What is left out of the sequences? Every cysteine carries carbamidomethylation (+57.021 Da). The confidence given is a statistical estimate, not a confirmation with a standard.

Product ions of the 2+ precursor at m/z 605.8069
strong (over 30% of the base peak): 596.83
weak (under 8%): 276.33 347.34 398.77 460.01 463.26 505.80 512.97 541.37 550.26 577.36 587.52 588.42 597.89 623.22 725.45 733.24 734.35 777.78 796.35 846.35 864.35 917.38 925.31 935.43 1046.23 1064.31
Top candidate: EGVEAHQLAEK
Estimated confidence: 99%
Calculated monoisotopic mass: 1209.5990 Da; Mass error: +0.2 ppm; Intensity explained: 87%; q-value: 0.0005; Protein's organism: Oryza sativa; Neutral mass: 1209.599 Da; Residues the ladder does not order: Q7-L8, E10-K11
Fragment ions:
588.42: y5
725.45: y6
796.35: y7
398.77: y7^2+
925.31: y8
512.97: y9^2+
541.37: y10^2+
623.22: b6
864.35: b8
935.43: b9
733.24: b7-18
734.35: b7-17
846.35: b8-18
596.83: parent-18^2+

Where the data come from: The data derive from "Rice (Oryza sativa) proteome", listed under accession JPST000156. The sample was taken from Oryza sativa. Sample conditions: material: undifferentiated cultured cells; extract: tryptic digest; fraction: SCX fraction 2. The proteins underwent trypsin digestion. Acquisition instrument: LTQ Orbitrap. MS2 resolution: low (0.5 m/z tolerance).